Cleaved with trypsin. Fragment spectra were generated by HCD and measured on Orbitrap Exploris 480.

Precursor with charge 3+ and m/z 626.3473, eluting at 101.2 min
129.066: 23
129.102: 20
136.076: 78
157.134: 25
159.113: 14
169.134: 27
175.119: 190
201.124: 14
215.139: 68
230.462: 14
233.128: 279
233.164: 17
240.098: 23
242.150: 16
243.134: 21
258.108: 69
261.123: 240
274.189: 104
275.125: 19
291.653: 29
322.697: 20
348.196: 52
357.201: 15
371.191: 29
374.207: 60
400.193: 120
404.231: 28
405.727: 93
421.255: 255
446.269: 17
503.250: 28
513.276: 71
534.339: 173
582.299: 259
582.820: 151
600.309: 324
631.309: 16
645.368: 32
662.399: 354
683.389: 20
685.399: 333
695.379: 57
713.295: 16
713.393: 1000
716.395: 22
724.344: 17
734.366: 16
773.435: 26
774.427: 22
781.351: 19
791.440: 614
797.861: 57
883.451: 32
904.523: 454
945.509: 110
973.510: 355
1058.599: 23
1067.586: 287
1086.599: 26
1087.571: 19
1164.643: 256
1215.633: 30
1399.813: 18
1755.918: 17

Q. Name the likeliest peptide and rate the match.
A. RQDISLPYLEQLFVR, 0.99

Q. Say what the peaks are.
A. imm. Y = 136.076 | y1 = 175.119 | int IS = 201.124 | int LE-28 = 215.139 | int PY-28 = 233.128 | int EQ-18 = 240.098 | int QL = 242.150 | int LE = 243.134 | int EQ = 258.108 | int PY = 261.123 | y2 = 274.189 | b5-18^2 = 291.653 | b6-18^2 = 348.196 | b6^2 = 357.201 | int LEQ = 371.191 | int LPY = 374.207 | b3 = 400.193 | y3-17 = 404.231 | b7^2 = 405.727 | y3 = 421.255 | int PYLE = 503.250 | b4 = 513.276 | y4 = 534.339 | b5-18 = 582.299 | y9^2 = 582.820 | b5 = 600.309 | int PYLEQ = 631.309 | y5-17 = 645.368 | y5 = 662.399 | a6 = 685.399 | b6-18 = 695.379 | b6 = 713.393 | y6-18 = 773.435 | y6 = 791.440 | y7 = 904.523 | a8 = 945.509 | b8 = 973.510 | a9 = 1058.599 | y8 = 1067.586 | b9 = 1086.599 | y9 = 1164.643 | b10 = 1215.633

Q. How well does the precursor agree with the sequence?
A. The error is -0.3 ppm relative to the theoretical m/z of 626.3475.

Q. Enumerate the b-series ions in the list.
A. b3, b4, b5, b6, b7, b8, b9 and b10.

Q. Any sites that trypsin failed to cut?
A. After R1; 1 in total.

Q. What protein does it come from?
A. Transcriptional regulator, BadM/Rrf2 family (Pden_2958, A1B698), residues 34 to 48.